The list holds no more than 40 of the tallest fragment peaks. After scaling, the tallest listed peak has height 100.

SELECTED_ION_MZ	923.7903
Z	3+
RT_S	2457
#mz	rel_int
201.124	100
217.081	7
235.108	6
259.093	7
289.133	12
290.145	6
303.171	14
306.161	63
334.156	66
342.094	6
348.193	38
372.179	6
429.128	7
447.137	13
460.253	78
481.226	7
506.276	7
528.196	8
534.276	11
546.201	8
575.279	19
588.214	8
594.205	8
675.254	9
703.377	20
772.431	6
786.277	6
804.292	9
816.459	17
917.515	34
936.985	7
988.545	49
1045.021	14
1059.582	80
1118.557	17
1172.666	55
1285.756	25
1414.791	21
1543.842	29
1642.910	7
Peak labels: 290.145 is y2 +DR, 460.253 is y4 +GI, 575.279 is y5 +D, 703.377 is y6 +K, 816.459 is y7 +L, 917.515 is y8 +T, 988.545 is y9 +A, 1059.582 is y10 +A, 1172.666 is y11 +L, 1285.756 is y12 +L, 1414.791 is y13 +E, 1543.842 is y14 +E, 1642.910 is y15 +V, 936.985 is y17++ +DD, 1045.021 is y19++ +SE, 1118.557 is y20++ +F, 201.124 is b2 +TV, 348.193 is b3 +F, 534.276 is b4 +W, 506.276 is a4, 217.081 is int SE, 235.108 is int FS, 259.093 is int EE, 306.161 is int FW-CO, 334.156 is int FW, 372.179 is int EEL, 447.137 is int SEDD, 481.226 is int FWF
Proposed peptide: TVFWFSEDDVEELLAATLKDGIDR
Match probability: 90%
Theoretical neutral mass: 2768.3545 Da
Error: -2.0 ppm
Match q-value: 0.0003
Protein match: Lipoprotein (NITMOv2_0584, A0A0K2G7W4)
Position in protein: 173-196
Taxon: Nitrospira moscoviensis
Neutral mass: 2768.349 Da
Stretches of unproven order: T1-V2, S6-E7, G21-I22, D23-R24

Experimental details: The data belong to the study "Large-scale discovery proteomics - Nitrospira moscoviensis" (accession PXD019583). Biological source: Nitrospira moscoviensis. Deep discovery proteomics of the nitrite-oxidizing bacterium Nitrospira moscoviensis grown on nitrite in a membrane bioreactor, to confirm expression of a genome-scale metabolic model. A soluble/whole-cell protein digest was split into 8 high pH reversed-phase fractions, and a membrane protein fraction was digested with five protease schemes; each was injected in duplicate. Conditions of this sample: strain: M-1; genome: NZ_CP011801.1; material: cells; medium: NOB mineral salts medium with nitrite; setting: membrane bioreactor, steady state; extract: membrane protein fraction (DDM solubilised). The digestion used trypsin. The spectra were recorded on Q Exactive.